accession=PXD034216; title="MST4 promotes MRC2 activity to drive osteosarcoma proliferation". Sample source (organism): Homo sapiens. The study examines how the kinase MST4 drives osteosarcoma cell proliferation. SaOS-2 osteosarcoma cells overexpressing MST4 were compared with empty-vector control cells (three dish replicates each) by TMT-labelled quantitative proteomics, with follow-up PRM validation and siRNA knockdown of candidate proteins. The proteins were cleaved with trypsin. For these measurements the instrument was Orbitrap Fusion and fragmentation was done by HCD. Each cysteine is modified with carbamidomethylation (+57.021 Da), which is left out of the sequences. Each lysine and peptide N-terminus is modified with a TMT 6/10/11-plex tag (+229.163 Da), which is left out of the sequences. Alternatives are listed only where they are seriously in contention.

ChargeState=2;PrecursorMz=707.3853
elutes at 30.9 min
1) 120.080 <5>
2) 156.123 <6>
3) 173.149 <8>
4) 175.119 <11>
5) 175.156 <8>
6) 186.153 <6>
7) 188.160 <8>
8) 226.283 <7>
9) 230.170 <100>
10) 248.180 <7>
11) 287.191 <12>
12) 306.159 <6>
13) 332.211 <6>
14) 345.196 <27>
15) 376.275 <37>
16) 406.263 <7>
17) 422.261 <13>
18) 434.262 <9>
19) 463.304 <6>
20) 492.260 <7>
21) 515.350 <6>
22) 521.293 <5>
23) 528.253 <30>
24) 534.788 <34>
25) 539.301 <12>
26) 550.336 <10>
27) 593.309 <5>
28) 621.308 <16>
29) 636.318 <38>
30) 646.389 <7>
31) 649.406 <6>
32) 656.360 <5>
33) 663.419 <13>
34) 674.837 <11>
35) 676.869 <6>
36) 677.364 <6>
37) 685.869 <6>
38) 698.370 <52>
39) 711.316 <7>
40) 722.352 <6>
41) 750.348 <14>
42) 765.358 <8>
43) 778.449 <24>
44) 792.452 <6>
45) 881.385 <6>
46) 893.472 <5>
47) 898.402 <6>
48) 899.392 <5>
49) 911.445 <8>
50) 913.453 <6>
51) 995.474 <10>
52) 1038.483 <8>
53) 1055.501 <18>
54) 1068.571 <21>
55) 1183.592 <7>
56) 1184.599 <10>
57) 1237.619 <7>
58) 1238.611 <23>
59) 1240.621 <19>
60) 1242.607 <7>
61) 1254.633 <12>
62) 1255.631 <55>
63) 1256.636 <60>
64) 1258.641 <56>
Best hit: GFSN(+0.98)EVSSK
Assignment confidence: secure, 98%
Modifications: deamidation on N4
Elemental formula: C56[13C]8H102N12[15N]2O21
Error: +0.5 ppm
Bonds covered: 8 of 8
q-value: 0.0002
Protein match: Nuclear speckle splicing regulatory protein 1 (NSRP1, Q9H0G5)
Measured neutral mass: 1412.756 Da
Annotated peaks: 376.28 = y1, 463.30 = y2, 550.34 = y3, 649.41 = y4, 778.45 = y5, 893.47 = y6, 287.19 = b1, 434.26 = b2, 521.29 = b3, 636.32 = b4, 765.36 = b5, 1038.48 = b8, 406.26 = a2, 698.37 = prec-H2O(2+), 120.08 = F immonium, 230.17 = intact tag
Another precursor seems to contribute: DFEEMRK, charge 2, m/z 706.88; its peaks: 492.26 = b2, 621.31 = b3, 663.42 = y3, 750.35 = b4, 792.45 = y4, 881.39 = b5, 1068.57 = y6